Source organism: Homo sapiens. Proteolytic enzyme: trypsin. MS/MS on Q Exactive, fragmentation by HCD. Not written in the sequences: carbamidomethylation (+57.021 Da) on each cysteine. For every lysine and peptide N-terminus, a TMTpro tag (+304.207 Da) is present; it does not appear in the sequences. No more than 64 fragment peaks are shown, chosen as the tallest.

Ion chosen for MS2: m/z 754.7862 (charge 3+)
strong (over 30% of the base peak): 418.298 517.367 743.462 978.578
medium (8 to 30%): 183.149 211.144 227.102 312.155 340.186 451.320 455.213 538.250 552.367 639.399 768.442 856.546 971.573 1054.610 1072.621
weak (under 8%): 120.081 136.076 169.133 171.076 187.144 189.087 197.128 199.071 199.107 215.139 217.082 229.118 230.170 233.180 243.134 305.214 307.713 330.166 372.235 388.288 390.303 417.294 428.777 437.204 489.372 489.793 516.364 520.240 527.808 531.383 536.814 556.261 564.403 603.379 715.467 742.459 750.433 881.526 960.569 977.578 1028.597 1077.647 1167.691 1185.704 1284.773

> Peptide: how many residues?
Number of residues: 15.

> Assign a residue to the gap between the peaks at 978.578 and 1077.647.
The residue matching the gap of 99.069 is valine (V), residue mass 99.068.

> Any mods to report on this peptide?
No, none to report.

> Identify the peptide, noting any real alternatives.
LVPELDTIVPLESTK
Assignment confidence: high

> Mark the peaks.
169.133 int. VP-CO
171.076 int. ST-H2O
183.149 int. PL-CO
187.144 int. TI-CO
189.087 int. ST
197.128 int. VP
199.071 int. DT-H2O
199.107 int. PE-CO
211.144 int. PL
215.139 int. TI
217.082 int. DT
227.102 int. PE
229.118 int. LD
243.134 int. EL
305.214 whole tag
312.155 int. LDT-H2O
330.166 int. LDT
340.186 int. PEL
390.303 a1
418.298 b1
451.320 y1
455.213 int. PELD
489.372 a2
489.793 y6++
517.367 b2
552.367 y2
556.261 int. PELDT
639.399 y3
715.467 a4
743.462 b4
750.433 y4-H2O
768.442 y4
856.546 b5
881.526 y5
960.569 y6-H2O
971.573 b6
978.578 y6
1054.610 b7-H2O
1072.621 b7
1077.647 y7
1167.691 b8-H2O
1185.704 b8
1284.773 b9

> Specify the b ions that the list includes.
b1, b2, b4, b5, b6, b7, b8 and b9.